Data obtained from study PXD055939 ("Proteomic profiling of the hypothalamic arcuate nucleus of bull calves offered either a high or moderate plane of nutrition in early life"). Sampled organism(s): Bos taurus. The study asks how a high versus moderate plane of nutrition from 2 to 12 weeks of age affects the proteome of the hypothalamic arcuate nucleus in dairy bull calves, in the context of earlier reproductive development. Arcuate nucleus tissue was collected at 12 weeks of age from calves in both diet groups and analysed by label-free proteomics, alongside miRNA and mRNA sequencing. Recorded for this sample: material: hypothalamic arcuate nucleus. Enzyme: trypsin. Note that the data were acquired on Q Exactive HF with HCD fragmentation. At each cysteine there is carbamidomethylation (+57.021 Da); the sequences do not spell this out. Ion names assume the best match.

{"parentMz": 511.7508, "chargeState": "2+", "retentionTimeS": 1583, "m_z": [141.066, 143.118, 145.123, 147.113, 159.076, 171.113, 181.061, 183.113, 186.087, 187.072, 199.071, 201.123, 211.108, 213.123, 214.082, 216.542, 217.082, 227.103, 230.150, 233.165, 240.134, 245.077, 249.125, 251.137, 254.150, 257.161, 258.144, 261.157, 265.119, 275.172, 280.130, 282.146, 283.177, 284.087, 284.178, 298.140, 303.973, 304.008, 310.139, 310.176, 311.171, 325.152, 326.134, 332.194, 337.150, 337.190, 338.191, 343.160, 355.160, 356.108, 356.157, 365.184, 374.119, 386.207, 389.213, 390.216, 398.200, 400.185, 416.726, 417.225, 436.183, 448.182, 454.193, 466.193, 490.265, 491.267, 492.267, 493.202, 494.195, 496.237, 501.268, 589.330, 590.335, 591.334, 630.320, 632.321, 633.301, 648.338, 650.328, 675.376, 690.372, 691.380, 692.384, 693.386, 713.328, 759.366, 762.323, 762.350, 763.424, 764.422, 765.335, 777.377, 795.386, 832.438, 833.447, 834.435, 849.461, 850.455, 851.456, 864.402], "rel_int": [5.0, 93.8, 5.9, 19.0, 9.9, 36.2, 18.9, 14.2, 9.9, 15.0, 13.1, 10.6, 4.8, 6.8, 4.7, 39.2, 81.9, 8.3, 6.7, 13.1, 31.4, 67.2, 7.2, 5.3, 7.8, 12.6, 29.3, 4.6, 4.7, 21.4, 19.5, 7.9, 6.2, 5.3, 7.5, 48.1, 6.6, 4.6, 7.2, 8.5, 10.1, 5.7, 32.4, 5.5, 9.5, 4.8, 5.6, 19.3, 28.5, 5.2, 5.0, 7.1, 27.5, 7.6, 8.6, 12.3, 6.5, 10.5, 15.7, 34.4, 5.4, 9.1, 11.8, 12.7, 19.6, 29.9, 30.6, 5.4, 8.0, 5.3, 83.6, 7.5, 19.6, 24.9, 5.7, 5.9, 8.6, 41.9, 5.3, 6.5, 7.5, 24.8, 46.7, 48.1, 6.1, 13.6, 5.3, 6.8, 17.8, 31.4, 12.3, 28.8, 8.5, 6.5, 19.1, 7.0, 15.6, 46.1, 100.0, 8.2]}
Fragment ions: y1 (147.113) | a2 (233.165) | b2 (261.157) | y2 (310.176) | y4 (496.237) | y5 (633.301) | b6 (713.328) | y6 (762.350)
Peptide: FLEHGEYK
Confidence: 0.90
Mods: none
Chemical formula: C48H67N11O14
Calculated monoisotopic mass: 1021.4869 Da
Precursor mass error: +0.1 ppm
Explained intensity: 4%
Bonds covered: 5 of 7
Source protein: MAGUK p55 subfamily member 3 (MPP3, E1BGZ5)
Position in protein: 451-458
Residues the ladder does not order: F1-L2, G5-E6
Probably co-isolated: DEEFPEQK (2+), giving b2 (245.077) | y2 (275.172) | b3 (374.119) | y4 (501.268) | y5 (648.338) | y6 (777.377)